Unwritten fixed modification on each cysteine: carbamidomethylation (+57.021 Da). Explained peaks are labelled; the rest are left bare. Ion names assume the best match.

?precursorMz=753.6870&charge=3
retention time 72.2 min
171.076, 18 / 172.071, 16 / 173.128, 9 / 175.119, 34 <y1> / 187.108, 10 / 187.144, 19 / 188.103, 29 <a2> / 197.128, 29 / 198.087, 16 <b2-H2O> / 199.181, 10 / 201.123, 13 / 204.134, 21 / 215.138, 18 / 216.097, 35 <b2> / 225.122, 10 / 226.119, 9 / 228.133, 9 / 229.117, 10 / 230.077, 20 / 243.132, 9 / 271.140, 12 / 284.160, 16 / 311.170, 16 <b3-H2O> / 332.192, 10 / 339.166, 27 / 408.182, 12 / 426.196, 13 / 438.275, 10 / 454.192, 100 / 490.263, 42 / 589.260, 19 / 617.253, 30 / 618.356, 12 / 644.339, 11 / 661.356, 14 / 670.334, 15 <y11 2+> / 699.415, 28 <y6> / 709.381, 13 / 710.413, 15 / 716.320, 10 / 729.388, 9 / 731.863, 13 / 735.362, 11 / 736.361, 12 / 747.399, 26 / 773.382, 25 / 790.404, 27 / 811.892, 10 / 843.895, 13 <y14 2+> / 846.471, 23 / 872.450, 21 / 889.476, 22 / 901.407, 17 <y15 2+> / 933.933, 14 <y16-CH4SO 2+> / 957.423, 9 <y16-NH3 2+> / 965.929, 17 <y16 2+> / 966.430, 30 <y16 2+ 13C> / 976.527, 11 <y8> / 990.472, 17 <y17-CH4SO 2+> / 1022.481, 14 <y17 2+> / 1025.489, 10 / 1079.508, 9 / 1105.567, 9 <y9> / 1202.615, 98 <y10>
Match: NTLEDAM[Oxidation]EHPENYPNLTVR (0.90)
PTMs: oxidation on M7
Calculated mass: 2258.0274 Da
Bonds covered: 10 of 18
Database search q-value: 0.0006
Order not shown by the fragments: N1-T2, A6-E8, N12-Y13, P14-V18

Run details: The enzyme used for digestion was trypsin. Acquisition details: instrument Q Exactive Plus, fragmentation HCD.